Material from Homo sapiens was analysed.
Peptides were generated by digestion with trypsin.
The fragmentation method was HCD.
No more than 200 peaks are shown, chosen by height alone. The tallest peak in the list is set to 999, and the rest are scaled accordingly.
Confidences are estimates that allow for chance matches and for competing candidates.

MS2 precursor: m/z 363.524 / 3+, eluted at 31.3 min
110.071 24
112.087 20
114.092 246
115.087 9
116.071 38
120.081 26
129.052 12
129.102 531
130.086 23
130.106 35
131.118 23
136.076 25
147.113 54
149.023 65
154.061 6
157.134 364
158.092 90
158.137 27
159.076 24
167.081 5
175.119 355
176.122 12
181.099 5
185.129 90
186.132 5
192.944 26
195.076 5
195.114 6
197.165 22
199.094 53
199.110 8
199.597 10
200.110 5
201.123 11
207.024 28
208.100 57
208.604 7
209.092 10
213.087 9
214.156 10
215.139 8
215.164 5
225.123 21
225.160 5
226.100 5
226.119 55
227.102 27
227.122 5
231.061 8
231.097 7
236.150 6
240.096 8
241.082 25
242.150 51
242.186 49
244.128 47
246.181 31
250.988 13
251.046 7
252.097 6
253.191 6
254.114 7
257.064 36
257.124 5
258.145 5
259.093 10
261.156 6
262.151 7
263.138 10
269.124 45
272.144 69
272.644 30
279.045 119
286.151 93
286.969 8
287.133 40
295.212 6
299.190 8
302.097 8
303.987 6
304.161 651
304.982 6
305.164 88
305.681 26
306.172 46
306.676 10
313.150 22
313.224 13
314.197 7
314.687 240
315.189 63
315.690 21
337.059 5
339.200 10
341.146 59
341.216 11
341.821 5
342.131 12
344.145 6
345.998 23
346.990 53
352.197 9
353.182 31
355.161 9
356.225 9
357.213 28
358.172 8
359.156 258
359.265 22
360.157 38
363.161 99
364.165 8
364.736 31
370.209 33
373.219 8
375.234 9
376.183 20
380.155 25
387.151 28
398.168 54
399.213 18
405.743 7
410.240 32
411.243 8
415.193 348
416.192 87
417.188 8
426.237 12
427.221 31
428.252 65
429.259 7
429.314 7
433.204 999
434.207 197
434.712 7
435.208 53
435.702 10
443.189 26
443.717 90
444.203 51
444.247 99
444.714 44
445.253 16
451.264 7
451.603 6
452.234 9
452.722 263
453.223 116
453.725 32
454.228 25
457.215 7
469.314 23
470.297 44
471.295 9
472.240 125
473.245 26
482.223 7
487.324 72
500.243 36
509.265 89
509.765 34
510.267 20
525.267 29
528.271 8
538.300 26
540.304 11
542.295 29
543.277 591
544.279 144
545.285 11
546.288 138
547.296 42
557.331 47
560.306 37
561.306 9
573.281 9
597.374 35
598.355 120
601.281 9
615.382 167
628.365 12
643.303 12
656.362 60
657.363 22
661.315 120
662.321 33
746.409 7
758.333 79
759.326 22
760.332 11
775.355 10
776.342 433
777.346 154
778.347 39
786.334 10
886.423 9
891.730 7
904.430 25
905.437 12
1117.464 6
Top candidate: ALKN(+0.98)DIEER
Est. probability: 0.99
Competing matches: n/a
Mods: deamidation on N4; Protein match: Epidermal growth factor-like protein 6 (EGFL6, Q8IUX8); Position in protein: 352-360; Residues whose order the peaks leave open: none
Labelled peaks:
- imm. R-NH3, 112.087
- a2, 157.134
- y1-NH3, 158.092
- a2 isotope, 158.137
- y1, 175.119
- y1 isotope, 176.122
- b2, 185.129
- b2 isotope, 186.132
- y3-H2O++, 208.100
- y3-H2O++ isotope, 208.604
- internal N(+0.98)D, 231.061
- internal EE-CO, 231.097
- internal EE-H2O, 241.082
- internal LK, 242.186
- internal KN(+0.98), 244.128
- internal EE, 259.093
- b5-H2O++, 263.138
- b5++, 272.144
- b5++ isotope, 272.644
- y2-H2O, 286.151
- y2-NH3, 287.133
- b3-H2O, 295.212
- y2, 304.161
- y2 isotope, 305.164
- b3, 313.224
- internal N(+0.98)DI, 344.145
- internal LKN(+0.98), 357.213
- internal KN(+0.98)D, 359.156
- internal KN(+0.98)D isotope, 360.157
- b4-H2O, 410.240
- b4-H2O isotope, 411.243
- y3-H2O, 415.193
- b4, 428.252
- b4 isotope, 429.259
- y3, 433.204
- y3 isotope, 434.207
- y3 2nd isotope, 435.208
- y7-H2O++, 443.717
- y7++, 452.722
- y7++ isotope, 453.223
- y7++ 2nd isotope, 453.725
- y7++ 3rd isotope, 454.228
- internal LKN(+0.98)D, 472.240
- internal LKN(+0.98)D isotope, 473.245
- y8++, 509.265
- y8++ isotope, 509.765
- y8++ 2nd isotope, 510.267
- b5-H2O, 525.267
- b5, 543.277
- b5 isotope, 544.279
- b5 2nd isotope, 545.285
- y4, 546.288
- y4 isotope, 547.296
- a6, 628.365
- y5-H2O, 643.303
- b6, 656.362
- b6 isotope, 657.363
- y5, 661.315
- y5 isotope, 662.321
- y6-H2O, 758.333
- y6, 776.342
- y6 isotope, 777.346
- y6 2nd isotope, 778.347
- y7-H2O, 886.423
- y7, 904.430
- y7 isotope, 905.437